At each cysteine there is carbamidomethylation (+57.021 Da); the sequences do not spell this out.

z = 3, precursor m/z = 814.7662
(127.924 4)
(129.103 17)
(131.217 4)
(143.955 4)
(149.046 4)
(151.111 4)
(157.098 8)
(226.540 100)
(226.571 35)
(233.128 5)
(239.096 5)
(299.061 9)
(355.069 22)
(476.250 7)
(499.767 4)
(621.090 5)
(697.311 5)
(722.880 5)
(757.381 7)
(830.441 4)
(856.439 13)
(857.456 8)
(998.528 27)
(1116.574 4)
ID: SPSEDKIVPYSKLPAGDVANLNK (0.60)
What each peak is: 830.441: y_8, 998.528: y_10, 499.767: y_10^2+, 757.381: b_7, 856.439: b_8, 1116.574: b_10, 722.880: b_13^2+, 129.103: y_1-H2O, 157.098: a_2, 476.250: int. PYSK

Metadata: The sample was obtained from Fomitopsis pinicola. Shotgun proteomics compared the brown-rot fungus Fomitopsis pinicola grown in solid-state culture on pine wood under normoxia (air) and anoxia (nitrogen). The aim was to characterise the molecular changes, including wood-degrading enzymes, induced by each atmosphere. Cleaved with trypsin. Measurements were performed with Orbitrap Exploris 480 as the instrument.